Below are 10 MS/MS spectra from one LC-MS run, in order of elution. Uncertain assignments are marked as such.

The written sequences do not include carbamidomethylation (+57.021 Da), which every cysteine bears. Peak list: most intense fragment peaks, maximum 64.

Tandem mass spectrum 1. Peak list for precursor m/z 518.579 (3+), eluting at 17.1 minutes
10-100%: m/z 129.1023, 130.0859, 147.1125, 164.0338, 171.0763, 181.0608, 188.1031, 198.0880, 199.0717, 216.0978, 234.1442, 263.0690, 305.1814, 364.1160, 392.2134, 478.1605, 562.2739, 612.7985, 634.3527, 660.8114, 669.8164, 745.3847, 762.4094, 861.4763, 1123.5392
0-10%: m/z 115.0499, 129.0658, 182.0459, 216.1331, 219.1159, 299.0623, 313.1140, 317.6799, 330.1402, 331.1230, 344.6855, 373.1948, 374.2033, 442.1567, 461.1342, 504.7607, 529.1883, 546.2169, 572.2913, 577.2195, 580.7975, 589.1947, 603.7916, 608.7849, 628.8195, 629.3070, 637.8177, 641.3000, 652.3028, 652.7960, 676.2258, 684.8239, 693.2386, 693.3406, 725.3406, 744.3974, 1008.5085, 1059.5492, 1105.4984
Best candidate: SQNTDM(ox)VQK(gg)SASK
Probability: 0.99
Formula: C60H104N20O26S; Species: Mus musculus
Peak labels:
b_2 216.0978
y_5 634.3527
y_4 392.2134
y_6 762.4094
y_2 234.1442
y_6-NH3 745.3847
b_2-NH3 199.0717
y_7 861.4763
a_2 188.1031
y_1 147.1125
y_10²⁺ 612.7985
y_1-H2O 129.1023
y_3 305.1814
y_11-H2O²⁺ 660.8114
internal DM(ox) 263.0690
y_9²⁺ 562.2739
y_9 1123.5392
y_11²⁺ 669.8164
b_2-H2O 198.0880
internal NTDM(ox) 478.1605
internal TDM(ox) 364.1160
y_1-NH3 130.0859
y_6-H2O 744.3974
y_11-CH4SO²⁺ 637.8177
y_8 1008.5085
b_3-NH3 313.1140
y_6-NH3²⁺ 373.1948
y_2-H2O 216.1331
y_8²⁺ 504.7607
y_10-CH4SO²⁺ 580.7975
y_10-H2O²⁺ 603.7916
b_5 546.2169
b_3 330.1402
b_6-NH3 676.2258
y_12-NH3²⁺ 725.3406
y_4-H2O 374.2033
b_5-NH3 529.1883
internal NTD 331.1230
y_5²⁺ 317.6799

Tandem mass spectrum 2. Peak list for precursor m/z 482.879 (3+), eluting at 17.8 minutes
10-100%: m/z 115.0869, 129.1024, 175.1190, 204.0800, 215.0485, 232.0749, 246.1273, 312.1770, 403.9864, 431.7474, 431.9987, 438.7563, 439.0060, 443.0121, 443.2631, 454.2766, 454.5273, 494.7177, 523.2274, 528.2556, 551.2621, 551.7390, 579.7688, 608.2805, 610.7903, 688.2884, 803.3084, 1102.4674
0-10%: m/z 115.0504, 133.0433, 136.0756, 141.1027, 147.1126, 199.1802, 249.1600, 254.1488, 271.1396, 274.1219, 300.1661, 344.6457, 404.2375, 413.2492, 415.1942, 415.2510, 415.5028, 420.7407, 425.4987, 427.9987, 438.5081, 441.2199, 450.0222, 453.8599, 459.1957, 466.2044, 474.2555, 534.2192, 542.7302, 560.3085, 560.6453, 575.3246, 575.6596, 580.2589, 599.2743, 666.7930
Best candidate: ACIGK(gg)DCSEHR
Probability: 0.99
Formula: C55H91N21O21S2; Species: Mus musculus
Peak labels:
y_8²⁺ 551.7390
b_2 232.0749
y_9²⁺ 608.2805
y_6 803.3084
y_7²⁺ 523.2274
y_5 688.2884
a_2 204.0800
y_2 312.1770
y_1 175.1190
y_4 528.2556
y_8 1102.4674
y_8-H2O²⁺ 542.7302
y_3 441.2199
immonium C(cam) 133.0433
internal IGK(gg) 413.2492
y_5²⁺ 344.6457
internal GK(gg)D 415.1942
y_9-H2O²⁺ 599.2743

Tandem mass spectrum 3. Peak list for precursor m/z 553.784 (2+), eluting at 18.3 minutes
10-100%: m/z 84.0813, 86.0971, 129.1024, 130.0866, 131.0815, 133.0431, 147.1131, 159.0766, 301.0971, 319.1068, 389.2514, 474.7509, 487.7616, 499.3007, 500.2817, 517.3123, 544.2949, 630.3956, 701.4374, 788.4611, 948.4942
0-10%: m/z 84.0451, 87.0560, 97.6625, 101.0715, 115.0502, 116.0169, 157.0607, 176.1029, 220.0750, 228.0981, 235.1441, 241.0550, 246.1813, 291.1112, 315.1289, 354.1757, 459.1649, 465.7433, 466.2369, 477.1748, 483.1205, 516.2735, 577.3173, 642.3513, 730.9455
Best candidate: SACSAIQK(gg)K
Probability: 0.99
Formula: C44H79N15O16S; Species: Mus musculus
Peak labels:
immonium C(cam) 133.0431
y_6 788.4611
a_2 131.0815
immonium K-NH3 84.0813
b_2 159.0766
y_4 630.3956
y_7²⁺ 474.7509
y_1-H2O 129.1024
y_1 147.1131
b_3 319.1068
y_7 948.4942
y_2 389.2514
y_5 701.4374
y_3-NH3 500.2817
y_3 517.3123
y_1-NH3 130.0866
b_3-H2O 301.0971
immonium L/I 86.0971
y_3-H2O 499.3007
y_7-H2O²⁺ 465.7433
b_5 477.1748
y_7-NH3²⁺ 466.2369
a_3 291.1112
immonium Q-NH3 84.0451
b_5-H2O 459.1649
immonium Q 101.0715

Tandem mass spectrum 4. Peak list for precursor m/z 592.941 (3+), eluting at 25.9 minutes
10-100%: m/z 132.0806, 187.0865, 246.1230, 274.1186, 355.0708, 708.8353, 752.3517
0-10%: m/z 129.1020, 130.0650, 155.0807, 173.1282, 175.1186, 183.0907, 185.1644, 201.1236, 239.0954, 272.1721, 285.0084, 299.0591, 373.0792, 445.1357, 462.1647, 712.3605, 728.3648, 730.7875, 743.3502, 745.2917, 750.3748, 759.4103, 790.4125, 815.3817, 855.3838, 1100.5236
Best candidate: SWSCRPEDGSTK(gg)PR
Probability: 0.90
Formula: C72H113N25O26S
Peak labels:
y_12²⁺ 752.3517
a_2 246.1230
y_11²⁺ 708.8353
b_2 274.1186
y_6 759.4103
y_12-H2O²⁺ 743.3502
y_1 175.1186
y_9 1100.5236
y_2 272.1721

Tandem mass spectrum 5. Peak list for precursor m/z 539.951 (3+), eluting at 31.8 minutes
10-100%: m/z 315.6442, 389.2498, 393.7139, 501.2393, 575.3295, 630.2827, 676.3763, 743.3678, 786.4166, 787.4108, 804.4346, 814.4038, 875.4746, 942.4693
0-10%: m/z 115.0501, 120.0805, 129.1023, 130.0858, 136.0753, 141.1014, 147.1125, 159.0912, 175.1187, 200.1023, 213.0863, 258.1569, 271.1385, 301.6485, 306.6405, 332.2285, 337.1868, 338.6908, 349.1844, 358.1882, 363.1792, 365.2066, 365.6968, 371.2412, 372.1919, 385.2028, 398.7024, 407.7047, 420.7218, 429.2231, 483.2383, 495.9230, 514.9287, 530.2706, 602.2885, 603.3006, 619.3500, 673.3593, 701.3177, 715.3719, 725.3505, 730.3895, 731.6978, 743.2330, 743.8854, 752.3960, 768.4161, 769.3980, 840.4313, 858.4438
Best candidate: TRNEELAQTWK(gg)K
Probability: 0.99
Formula: C69H112N22O23; Species: Mus musculus
Peak labels:
b_5 630.2827
b_6 743.3678
y_4 676.3763
b_7 814.4038
y_2 389.2498
y_5-NH3 787.4108
y_3 575.3295
y_5-H2O 786.4166
b_4 501.2393
y_5 804.4346
y_5-H2O²⁺ 393.7139
b_5²⁺ 315.6442
y_6 875.4746
b_8 942.4693
a_6 715.3719
y_1 147.1125
y_1-H2O 129.1023
immonium W 159.0912
internal TWK(gg) 530.2706
a_5 602.2885
internal AQ 200.1023
internal WK(gg) 429.2231
y_6-NH3 858.4438
b_5-H2O²⁺ 306.6405
y_4²⁺ 338.6908
y_1-NH3 130.0858
b_7²⁺ 407.7047
b_6-H2O 725.3505
b_7-H2O²⁺ 398.7024
y_2-H2O 371.2412
b_2 258.1569
b_6-H2O²⁺ 363.1792

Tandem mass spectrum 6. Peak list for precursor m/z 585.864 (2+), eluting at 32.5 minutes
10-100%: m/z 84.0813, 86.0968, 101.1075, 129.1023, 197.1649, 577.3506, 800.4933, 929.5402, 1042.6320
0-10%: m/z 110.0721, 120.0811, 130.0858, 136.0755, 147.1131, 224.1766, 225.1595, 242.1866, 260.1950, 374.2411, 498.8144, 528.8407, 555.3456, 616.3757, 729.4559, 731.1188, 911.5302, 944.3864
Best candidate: KIEALK(gg)NLK
Probability: 0.99
Formula: C52H95N15O15; Species: Mus musculus
Peak labels:
immonium K-NH3 84.0813
y_1-H2O 129.1023
y_7 929.5402
y_8 1042.6320
immonium L/I 86.0968
y_6 800.4933
precursor-NH3²⁺ 577.3506
a_1 101.1075
y_4 616.3757
y_5 729.4559
y_1 147.1131
b_2 242.1866
b_2-H2O 224.1766
b_7 911.5302
y_3 374.2411
b_2-NH3 225.1595
b_5 555.3456
y_1-NH3 130.0858
y_2 260.1950

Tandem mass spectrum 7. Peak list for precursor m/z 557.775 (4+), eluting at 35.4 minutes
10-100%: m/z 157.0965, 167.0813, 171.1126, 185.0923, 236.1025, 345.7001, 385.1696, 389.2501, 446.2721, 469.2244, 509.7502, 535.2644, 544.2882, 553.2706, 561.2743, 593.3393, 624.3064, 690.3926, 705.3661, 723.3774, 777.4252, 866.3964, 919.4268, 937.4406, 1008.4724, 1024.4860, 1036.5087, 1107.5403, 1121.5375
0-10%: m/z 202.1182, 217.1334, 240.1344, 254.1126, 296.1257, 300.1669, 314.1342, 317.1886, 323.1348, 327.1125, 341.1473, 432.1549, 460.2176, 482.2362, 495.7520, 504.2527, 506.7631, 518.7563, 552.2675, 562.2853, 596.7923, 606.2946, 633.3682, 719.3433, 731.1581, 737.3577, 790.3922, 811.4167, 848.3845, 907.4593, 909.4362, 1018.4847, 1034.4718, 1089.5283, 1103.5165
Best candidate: VASVAHSAPSEAPSCSPFGK(gg)K
Probability: 0.99
Formula: C95H150N28O32S; Species: Mus musculus
Peak labels:
y_5 690.3926
y_9²⁺ 561.2743
y_6 777.4252
y_9 1121.5375
b_2 171.1126
y_3 446.2721
y_5²⁺ 345.7001
y_8 1024.4860
internal PS 185.0923
y_4 593.3393
b_12 1107.5403
precursor-H2O⁴⁺ 553.2706
b_8 723.3774
b_11 1036.5087
internal PS-CO 157.0965
internal PFGK(gg) 544.2882
b_11-H2O²⁺ 509.7502
internal APSE 385.1696
b_8-H2O 705.3661
internal PS-H2O 167.0813
y_2 389.2501
b_11²⁺ 518.7563
y_10²⁺ 596.7923
internal PSE 314.1342
internal PSE-H2O 296.1257
b_11-H2O 1018.4847
y_9-H2O²⁺ 552.2675
b_10 907.4593
b_3-H2O 240.1344
internal PSCS 432.1549
internal GK(gg) 300.1669
b_12-H2O 1089.5283

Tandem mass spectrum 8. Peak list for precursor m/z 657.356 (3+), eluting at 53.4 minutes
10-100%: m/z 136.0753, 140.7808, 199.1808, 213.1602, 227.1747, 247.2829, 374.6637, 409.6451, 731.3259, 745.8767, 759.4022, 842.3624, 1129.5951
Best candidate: IIEGTEVVQEIQNK(gg)QK
Probability: 0.50
Other candidates: IIEGTEVVQEIQNKQK(gg) (0.05)
Peak labels, taking the likeliest candidate:
a_2 199.1808
y_8 1129.5951
y_5 759.4022
b_2 227.1747

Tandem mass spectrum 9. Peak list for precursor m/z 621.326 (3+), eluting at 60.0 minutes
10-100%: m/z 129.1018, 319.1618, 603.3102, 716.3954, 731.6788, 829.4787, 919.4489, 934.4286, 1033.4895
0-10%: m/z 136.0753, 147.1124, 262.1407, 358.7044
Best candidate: AAFGK(gg)ESEVLIGNLGDK
Probability: 0.90
Formula: C81H132N22O28; Species: Mus musculus
Peak labels:
y_6 603.3102
y_7 716.3954
y_8 829.4787
y_1-H2O 129.1018
b_9 1033.4895
b_8 934.4286
y_3 319.1618
y_7²⁺ 358.7044
y_1 147.1124
y_2 262.1407

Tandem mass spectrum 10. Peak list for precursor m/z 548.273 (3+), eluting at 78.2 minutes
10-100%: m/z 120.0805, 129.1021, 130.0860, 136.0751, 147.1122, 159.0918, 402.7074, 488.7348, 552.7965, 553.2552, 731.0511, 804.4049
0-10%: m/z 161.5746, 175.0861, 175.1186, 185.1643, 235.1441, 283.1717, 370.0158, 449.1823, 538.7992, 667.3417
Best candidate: KFWDYVHEIFMK
Probability: 0.90
Formula: C81H111N17O18S; Species: Mus musculus
Peak labels:
y_1-H2O 129.1021
immonium F 120.0805
immonium Y 136.0751
y_6 804.4049
y_1 147.1122
y_1-NH3 130.0860
b_8²⁺ 553.2552
b_7²⁺ 488.7348
y_6²⁺ 402.7074
immonium W 159.0918
internal FWD 449.1823
y_5 667.3417

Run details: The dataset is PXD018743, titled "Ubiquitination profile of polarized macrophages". This one is from Mus musculus. The study profiles protein ubiquitination in mouse macrophages polarized by different stimuli. Macrophages treated with PBS (control), LPS (pro-inflammatory) or IL-4 (alternative stimulation) were subjected to ubiquitin-remnant (K-ε-GG) peptide enrichment and label-free LC-MS/MS, one run per condition. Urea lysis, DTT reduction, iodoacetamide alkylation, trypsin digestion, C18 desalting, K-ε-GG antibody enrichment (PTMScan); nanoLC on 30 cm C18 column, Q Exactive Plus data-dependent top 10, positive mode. Recorded for this sample: material: macrophages; treatment: vehicle (PBS); extract: K-ε-GG ubiquitin remnant peptide enrichment. Enzyme used for proteolysis: trypsin. The experiment used HCD for fragmentation.